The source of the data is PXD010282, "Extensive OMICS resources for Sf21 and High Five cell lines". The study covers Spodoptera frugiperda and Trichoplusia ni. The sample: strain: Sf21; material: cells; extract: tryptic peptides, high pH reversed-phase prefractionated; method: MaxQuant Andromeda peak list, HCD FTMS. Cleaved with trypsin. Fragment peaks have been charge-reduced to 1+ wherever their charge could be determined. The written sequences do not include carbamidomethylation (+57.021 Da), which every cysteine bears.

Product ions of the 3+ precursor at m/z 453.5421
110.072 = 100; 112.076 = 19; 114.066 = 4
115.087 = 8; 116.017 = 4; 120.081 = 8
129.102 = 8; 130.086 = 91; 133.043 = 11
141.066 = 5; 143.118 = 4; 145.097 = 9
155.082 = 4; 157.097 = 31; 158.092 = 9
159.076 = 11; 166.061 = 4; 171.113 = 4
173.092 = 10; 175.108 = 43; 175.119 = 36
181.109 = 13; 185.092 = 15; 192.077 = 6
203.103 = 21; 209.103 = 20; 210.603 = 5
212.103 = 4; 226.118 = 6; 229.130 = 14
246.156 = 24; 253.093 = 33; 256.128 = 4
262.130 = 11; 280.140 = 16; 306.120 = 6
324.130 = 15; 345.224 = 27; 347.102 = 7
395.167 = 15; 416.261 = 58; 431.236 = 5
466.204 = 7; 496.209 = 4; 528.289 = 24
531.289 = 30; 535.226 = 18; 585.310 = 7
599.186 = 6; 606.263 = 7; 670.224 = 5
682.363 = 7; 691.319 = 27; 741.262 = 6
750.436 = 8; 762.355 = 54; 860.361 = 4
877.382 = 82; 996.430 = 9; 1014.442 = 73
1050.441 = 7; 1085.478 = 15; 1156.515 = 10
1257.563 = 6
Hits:
1) TTAAHDACDAVAR: 99%
Modified residues: only the fixed ones; Molecular formula: C53H87N19O21S; Monoisotopic mass: 1357.6045 Da; Share of listed intensity explained: 71%
Peaks accounted for: y(1) = 175.119, y(2) = 246.156, y(3) = 345.224, y(4) = 416.261, y(5) = 531.289, y(6) = 691.319, y(7) = 762.355, y(8) = 877.382, y(9) = 1014.442, y(10) = 1085.478, y(11) = 1156.515, y(12) = 1257.563, b(2) = 203.103, y(1)-NH3 = 158.092, y(2)-NH3 = 229.130, y(8)-NH3 = 860.361, y(9)-H2O = 996.430, b(2)-H2O = 185.092, b(3)-H2O = 256.128, a(2) = 175.108, int(AV-CO) = 143.118, int(TA-CO) = 145.097, int(TA-H2O) = 155.082, int(AV) = 171.113, int(TA) = 173.092, int(AH-CO) = 181.109, int(AH) = 209.103, int(HD) = 253.093, int(AAH) = 280.140, int(AHD) = 324.130, int(DAC) = 347.102, int(AAHD) = 395.167, imm(H) = 110.072, imm(C(cam)) = 133.043